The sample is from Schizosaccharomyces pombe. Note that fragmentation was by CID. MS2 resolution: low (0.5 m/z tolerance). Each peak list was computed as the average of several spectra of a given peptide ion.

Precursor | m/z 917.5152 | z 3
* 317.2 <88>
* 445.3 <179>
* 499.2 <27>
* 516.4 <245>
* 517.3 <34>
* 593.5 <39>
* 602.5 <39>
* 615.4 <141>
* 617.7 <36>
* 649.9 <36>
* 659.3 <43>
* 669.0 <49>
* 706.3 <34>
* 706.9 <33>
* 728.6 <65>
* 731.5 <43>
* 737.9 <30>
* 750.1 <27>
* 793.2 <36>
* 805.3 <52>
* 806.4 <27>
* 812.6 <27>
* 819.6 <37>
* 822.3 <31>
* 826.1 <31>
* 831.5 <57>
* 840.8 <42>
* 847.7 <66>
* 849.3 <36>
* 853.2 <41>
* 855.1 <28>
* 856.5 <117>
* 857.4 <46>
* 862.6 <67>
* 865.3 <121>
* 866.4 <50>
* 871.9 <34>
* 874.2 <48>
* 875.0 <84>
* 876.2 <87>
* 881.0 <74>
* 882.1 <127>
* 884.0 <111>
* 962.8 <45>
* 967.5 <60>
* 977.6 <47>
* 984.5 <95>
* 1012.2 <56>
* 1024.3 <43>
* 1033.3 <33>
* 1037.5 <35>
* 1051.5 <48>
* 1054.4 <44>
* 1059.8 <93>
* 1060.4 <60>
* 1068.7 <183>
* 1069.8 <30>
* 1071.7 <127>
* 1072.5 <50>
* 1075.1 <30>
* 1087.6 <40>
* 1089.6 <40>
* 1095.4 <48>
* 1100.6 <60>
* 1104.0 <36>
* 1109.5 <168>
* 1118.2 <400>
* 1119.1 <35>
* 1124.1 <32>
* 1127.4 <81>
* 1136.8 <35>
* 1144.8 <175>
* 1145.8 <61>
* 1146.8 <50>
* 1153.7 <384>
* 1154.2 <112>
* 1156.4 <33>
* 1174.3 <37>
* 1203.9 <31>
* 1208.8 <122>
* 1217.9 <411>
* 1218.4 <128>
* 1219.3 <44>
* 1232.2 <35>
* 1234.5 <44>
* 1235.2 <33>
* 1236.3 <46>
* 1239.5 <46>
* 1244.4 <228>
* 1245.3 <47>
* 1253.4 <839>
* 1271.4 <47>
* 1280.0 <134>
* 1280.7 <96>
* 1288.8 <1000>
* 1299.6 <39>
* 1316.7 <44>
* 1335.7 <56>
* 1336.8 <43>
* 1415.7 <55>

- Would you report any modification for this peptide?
  None.

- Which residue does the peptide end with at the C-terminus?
  Arginine, written R.

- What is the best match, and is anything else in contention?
  VILGTHAILGNGGLVTYSGAQLVAQAAR
P(correct): 0.99
Not ruled out: none close

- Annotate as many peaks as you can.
  y(3) 317.2
y(4) 445.3
y(5) 516.4
y(5) M+1 517.3
y(6) 615.4
y(7) 728.6
y(8) 856.5
y(8) M+1 857.4
b(18)-H2O++ 875.0
b(18)++ 884.0
y(10) 984.5
b(21)++ 1012.2
b(22)-H2O++ 1059.8
b(22)++ 1068.7
y(11) or b(11)-H2O 1071.7
b(11) 1089.6
b(23)++ 1118.2
b(24)-H2O++ 1144.8
b(24)++ 1153.7
b(25)-H2O++ 1208.8
b(25)++ 1217.9
b(26)-H2O++ 1244.4
b(26)++ 1253.4
b(27)-H2O++ 1280.0
b(27)++ 1288.8
y(13) 1335.7
y(13) M+1 1336.8

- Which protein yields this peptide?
  Translation initiation factor eIF2B subunit beta (tif222, Q9UT76), residues 274 to 301.

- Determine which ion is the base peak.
  You are looking at b(27)++ at m/z 1288.8, which corresponds to the first 27 residues (VILGTHAILGNGGLVTYSGAQLVAQAA), charge 2+.

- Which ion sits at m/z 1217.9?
  m/z 1217.9 represents b(25)++, namely the first 25 residues (VILGTHAILGNGGLVTYSGAQLVAQ), charge 2+.

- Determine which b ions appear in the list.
  b11, b18, b21, b22, b23, b24, b25, b26 and b27.